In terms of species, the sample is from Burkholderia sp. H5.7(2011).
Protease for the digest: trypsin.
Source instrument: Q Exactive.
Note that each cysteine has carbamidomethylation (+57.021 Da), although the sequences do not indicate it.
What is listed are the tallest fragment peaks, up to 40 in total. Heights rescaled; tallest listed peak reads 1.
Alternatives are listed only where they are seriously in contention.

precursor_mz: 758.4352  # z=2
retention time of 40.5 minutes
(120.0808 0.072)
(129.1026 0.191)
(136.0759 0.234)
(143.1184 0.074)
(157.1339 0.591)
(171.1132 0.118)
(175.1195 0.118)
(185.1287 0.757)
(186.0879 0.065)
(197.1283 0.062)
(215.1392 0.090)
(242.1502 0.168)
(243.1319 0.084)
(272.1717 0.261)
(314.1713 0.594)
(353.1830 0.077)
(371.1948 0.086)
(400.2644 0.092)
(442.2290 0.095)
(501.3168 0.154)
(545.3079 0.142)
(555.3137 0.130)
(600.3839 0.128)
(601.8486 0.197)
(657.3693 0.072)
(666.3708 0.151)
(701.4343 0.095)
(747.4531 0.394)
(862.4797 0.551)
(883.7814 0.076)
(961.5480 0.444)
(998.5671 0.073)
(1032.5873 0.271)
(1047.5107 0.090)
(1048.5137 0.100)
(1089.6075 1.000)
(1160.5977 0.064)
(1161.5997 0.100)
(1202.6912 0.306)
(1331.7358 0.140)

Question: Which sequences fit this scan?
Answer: ALELGAVDFVTKPR
Estimated probability: 99%

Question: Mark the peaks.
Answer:
mz,ion
120.0808,Imm-F
143.1184,int(LG-CO)
157.1339,a2
171.1132,int(LG)
175.1195,y1
185.1287,b2
242.1502,int(LGA)
272.1717,y2
314.1713,b3
371.1948,int(ELGA)
400.2644,y3
501.3168,y4
545.3079,y10^2
555.3137,b6
600.3839,y5
601.8486,y11^2
657.3693,y12-H2O^2
666.3708,y12^2
747.4531,y6
862.4797,y7
961.5480,y8
1032.5873,y9
1089.6075,y10
1202.6912,y11
1331.7358,y12